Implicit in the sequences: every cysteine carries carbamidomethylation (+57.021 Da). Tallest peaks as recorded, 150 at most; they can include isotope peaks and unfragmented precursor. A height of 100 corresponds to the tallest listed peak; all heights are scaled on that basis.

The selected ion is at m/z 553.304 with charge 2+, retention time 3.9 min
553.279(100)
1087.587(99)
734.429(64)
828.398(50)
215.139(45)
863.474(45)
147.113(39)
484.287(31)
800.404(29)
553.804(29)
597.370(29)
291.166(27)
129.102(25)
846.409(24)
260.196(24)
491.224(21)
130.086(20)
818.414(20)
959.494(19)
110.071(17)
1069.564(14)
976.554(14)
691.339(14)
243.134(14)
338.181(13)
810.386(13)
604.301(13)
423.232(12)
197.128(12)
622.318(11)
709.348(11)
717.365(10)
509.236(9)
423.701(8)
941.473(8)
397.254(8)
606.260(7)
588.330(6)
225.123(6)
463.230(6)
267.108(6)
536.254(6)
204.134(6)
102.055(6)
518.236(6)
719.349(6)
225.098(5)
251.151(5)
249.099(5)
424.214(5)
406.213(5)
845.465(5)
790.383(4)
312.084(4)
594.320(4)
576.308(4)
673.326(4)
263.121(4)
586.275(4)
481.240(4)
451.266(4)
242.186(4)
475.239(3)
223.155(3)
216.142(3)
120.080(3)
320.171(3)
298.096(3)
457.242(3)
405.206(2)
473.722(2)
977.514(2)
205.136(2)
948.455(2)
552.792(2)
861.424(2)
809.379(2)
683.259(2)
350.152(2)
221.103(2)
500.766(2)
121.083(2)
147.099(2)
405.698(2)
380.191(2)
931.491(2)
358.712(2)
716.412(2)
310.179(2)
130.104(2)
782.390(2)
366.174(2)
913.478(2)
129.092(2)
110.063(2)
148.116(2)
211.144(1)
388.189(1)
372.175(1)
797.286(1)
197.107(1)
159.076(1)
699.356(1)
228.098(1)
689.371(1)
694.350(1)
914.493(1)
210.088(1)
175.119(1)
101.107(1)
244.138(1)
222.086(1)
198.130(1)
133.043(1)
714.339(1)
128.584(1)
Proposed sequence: ELEHLSHIK, probability 99%
Precursor neutral mass: 1104.593 Da
Residues whose order the peaks leave open: none
Interpreted peaks:
- 734.429: y6
- 828.398: b7-H2O
- 215.139: a2
- 863.474: y7
- 147.113: y1
- 484.287: y4
- 597.370: y5
- 129.102: y1-H2O
- 846.409: b7
- 260.196: y2
- 491.224: b4-H2O
- 130.086: y1-NH3
- 818.414: a7
- 959.494: b8
- 110.071: imm. H
- 976.554: y8
- 691.339: b6-H2O
- 243.134: b2
- 338.181: internal HLS
- 423.232: y7-H2O++
- 622.318: b5
- 709.348: b6
- 509.236: b4
- 941.473: b8-H2O
- 397.254: y3
- 225.123: b2-H2O
- 267.108: internal EH
- 102.055: a1
- 225.098: internal SH
- 251.151: internal HL
- 249.099: internal EH-H2O
- 845.465: y7-H2O
- 594.320: a5
- 481.240: a4
- 451.266: internal LSHI
- 242.186: y2-H2O
- 475.239: internal HLSH
- 223.155: internal HL-CO
- 216.142: a2 13C
- 320.171: internal HLS-H2O
- 380.191: internal LEH
- 931.491: a8
- 358.712: y6-H2O++
- 716.412: y6-H2O
- 130.104: y1-H2O 13C
- 148.116: y1 13C
- 372.175: b3
- 101.107: imm. K
- 244.138: b2 13C

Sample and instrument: Peptides were produced with trypsin as the protease. Spectrometer: Orbitrap Fusion Lumos.